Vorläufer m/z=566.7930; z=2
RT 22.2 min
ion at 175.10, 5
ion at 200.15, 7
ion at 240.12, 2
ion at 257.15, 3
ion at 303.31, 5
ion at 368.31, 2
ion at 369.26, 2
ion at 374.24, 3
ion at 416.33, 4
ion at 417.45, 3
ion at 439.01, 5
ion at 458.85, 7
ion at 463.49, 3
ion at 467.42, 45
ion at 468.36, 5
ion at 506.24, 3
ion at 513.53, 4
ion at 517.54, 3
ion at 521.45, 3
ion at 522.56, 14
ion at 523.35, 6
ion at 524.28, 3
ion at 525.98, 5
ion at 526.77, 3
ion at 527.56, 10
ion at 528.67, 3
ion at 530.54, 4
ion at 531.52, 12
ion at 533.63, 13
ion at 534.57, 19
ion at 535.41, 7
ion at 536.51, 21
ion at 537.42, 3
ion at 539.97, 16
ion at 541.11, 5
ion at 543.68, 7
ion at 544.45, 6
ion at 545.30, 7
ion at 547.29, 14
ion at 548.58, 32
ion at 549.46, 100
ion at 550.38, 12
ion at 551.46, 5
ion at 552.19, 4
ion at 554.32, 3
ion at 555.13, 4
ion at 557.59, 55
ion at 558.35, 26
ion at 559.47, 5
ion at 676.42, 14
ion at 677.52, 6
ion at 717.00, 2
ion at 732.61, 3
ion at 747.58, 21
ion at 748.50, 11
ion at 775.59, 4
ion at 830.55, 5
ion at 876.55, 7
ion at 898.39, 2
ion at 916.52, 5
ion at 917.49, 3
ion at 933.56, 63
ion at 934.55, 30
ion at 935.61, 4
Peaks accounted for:
175.10: y1
303.31: y2
416.33: y3
547.29: y4
676.42: y5
747.58: y6
374.24: y6++
876.55: y7
933.56: y8
467.42: y8++
531.52: y9++
200.15: b2
257.15: b3
830.55: b8
916.52: y8-NH3
522.56: y9-H2O++
240.12: b3-NH3
368.31: b4-H2O
369.26: b4-NH3
557.59: p-H2O++
677.52: y5 isotope
748.50: y6 isotope
917.49: y8-NH3 isotope
934.55: y8 isotope
First choice: AQGEAEMIKR (high, 99%)
Theoretical neutral mass: 1131.5706 Da | Error: +0.7 ppm | Intensity explained: 47% | Cleavages seen: 9 of 9 | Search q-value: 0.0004 | Residues the ladder does not order: none

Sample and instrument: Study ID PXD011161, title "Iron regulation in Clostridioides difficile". The sample was prepared from Clostridioides difficile 050-P50-2011. Conditions of this sample: material: cells (cytoplasmic proteome); genotype: wild type; treatment: high iron; dose: 15 µM iron; time: exponential growth phase; medium: Clostridium difficile minimal medium (CDMM). Cleaved with trypsin. Peptides were fragmented with CID and the spectra were recorded on LTQ Orbitrap Elite. Fragment tolerance: 0.5 m/z.